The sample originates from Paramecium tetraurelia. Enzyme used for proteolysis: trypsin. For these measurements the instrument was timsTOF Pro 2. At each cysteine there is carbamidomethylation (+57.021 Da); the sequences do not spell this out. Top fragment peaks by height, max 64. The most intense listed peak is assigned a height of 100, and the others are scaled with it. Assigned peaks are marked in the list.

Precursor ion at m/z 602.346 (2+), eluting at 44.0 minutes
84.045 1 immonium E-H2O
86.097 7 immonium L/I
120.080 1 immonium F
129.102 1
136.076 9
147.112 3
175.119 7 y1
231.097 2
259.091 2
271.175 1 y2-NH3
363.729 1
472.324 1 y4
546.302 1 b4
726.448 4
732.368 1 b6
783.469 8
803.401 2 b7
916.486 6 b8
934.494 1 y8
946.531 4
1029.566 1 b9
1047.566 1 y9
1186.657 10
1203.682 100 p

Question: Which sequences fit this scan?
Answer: RLFEGEALIR
Conf.: 99%